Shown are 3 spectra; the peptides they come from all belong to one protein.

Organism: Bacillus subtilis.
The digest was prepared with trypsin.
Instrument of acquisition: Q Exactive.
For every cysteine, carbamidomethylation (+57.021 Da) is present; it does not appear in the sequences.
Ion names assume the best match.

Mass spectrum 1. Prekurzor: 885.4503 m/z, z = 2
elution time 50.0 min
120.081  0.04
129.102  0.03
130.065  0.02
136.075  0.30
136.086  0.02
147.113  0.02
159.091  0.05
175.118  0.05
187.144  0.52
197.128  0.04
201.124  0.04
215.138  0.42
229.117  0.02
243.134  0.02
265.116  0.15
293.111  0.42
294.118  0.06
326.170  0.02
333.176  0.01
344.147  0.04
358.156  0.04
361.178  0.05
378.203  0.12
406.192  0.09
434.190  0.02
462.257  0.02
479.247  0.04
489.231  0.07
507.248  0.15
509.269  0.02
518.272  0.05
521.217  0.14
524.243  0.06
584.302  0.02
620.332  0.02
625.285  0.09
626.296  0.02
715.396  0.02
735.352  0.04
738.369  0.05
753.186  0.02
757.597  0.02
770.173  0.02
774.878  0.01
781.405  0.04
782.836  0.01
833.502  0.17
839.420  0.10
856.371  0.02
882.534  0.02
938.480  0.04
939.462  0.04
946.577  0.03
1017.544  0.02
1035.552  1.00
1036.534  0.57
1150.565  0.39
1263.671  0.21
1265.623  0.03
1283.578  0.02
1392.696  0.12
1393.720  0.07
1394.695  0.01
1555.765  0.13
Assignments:
- y(1) +R, 175.118
- y(3) +GE, 361.178
- y(4) +Y, 524.243
- y(5) +T, 625.285
- y(6) +L, 738.369
- y(7) +T, 839.420
- y(8) +V, 938.480
- y(9) +P, 1035.552
- y(9)^2, 518.272
- y(10) +D, 1150.565
- y(11) +L, 1263.671
- y(12) +E, 1392.696
- y(13) +Y, 1555.765
- b(2) +TI, 215.138
- b(3) +Y, 378.203
- b(4) +E, 507.248
- b(5) +L, 620.332
- b(6) +D, 735.352
- y(9)-H2O, 1017.544
- y(9)-H2O^2, 509.269
- b(2)-H2O, 197.128
- b(4)-H2O, 489.231
- a(2), 187.144
- a(4), 479.247
- int VT, 201.124
- int LD, 229.117
- int EL, 243.134
- int TY, 265.116
- int YE, 293.111
- int LDP, 326.170
- int ELD, 358.156
- int IYE, 406.192
- Y immonium, 136.075
Peptide matches:
1. TIYELDPVTLTYGER, very strong, 99%

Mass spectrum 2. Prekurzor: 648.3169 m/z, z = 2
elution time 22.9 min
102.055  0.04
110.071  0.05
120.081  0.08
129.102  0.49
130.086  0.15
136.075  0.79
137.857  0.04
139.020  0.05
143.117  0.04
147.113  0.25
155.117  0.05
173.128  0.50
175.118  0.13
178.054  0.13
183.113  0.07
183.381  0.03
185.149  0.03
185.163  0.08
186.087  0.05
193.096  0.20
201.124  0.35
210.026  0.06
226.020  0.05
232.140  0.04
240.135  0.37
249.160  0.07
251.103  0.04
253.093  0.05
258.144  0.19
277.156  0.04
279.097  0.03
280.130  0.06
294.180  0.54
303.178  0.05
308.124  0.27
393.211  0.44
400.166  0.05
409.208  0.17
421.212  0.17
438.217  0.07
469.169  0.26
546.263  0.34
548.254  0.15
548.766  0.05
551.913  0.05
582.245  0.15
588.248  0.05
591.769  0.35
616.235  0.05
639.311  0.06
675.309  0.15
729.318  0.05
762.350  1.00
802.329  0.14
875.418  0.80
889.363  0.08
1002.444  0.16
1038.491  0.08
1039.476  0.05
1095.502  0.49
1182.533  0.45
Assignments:
- y(1) +K, 147.113
- y(2) +F, 294.180
- y(3) +D, 409.208
- y(4) +H, 546.263
- y(5) +E, 675.309
- y(6) +S, 762.350
- y(7) +I, 875.418
- y(7)^2, 438.217
- y(8) +Y, 1038.491
- y(9) +G, 1095.502
- y(9)^2, 548.254
- y(10) +S, 1182.533
- y(10)^2, 591.769
- b(2) +LS, 201.124
- b(3) +G, 258.144
- b(4) +Y, 421.212
- b(9), 1002.444
- y(1)-H2O, 129.102
- y(1)-NH3, 130.086
- y(2)-NH3, 277.156
- b(2)-H2O, 183.113
- b(3)-H2O, 240.135
- a(2), 173.128
- a(4), 393.211
- prec-H2O^2, 639.311
- int HD, 253.093
- int SGY, 308.124
- int SEHD, 469.169
- E immonium, 102.055
- H immonium, 110.071
- F immonium, 120.081
- Y immonium, 136.075
Peptide matches:
1. LSGYISEHDFK, very strong, 99%

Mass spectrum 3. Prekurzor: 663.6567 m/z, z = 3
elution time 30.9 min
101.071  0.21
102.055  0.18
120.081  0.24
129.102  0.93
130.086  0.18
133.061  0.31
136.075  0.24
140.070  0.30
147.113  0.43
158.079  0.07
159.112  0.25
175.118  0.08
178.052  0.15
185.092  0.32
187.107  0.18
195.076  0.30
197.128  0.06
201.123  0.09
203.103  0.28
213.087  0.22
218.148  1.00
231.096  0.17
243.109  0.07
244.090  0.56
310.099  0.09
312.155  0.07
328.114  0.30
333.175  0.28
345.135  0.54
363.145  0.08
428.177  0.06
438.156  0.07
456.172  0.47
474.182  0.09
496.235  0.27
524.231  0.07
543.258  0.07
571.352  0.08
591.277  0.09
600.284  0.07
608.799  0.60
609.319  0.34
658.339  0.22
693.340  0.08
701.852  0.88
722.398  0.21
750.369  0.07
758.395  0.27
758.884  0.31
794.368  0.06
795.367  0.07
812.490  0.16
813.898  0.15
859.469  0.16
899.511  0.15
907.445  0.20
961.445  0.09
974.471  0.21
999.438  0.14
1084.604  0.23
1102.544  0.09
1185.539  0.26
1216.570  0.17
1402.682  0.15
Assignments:
- y(1) +K, 147.113
- y(2) +A, 218.148
- y(3) +D, 333.175
- y(4) +Y, 496.235
- y(5) +L, 609.319
- y(6) +L, 722.398
- y(7) +H, 859.469
- y(9) +QD, 1102.544
- y(10)^2 +N, 608.799
- y(11)^2 +V, 658.339
- y(12) +S, 1402.682
- y(12)^2, 701.852
- y(13)^2 +I, 758.395
- b(2) +ET, 231.096
- b(4) +DQ, 474.182
- y(1)-H2O, 129.102
- y(1)-NH3, 130.086
- y(2)-NH3, 201.123
- y(9)-NH3^2, 543.258
- y(10)-NH3^2, 600.284
- y(12)-NH3^2, 693.340
- y(14)-NH3^2, 813.898
- b(2)-H2O, 213.087
- b(3)-H2O, 328.114
- b(4)-H2O, 456.172
- a(1), 102.055
- a(2), 203.103
- int SV-CO, 159.112
- int SV, 187.107
- int NQ, 243.109
- int DQ, 244.090
- Q immonium, 101.071
- Y immonium, 136.075
Peptide matches:
1. ETDQISVNQDHLLYDAK, very strong, 99%

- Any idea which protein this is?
  Probable 3-hydroxyacyl-CoA dehydrogenase (fadN, O32178).

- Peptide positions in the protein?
  TIYELDPVTLTYGER (311-325), ETDQISVNQDHLLYDAK (666-682), LSGYISEHDFK (721-731).

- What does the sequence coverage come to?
  5% of the protein: 43 of 789 residues.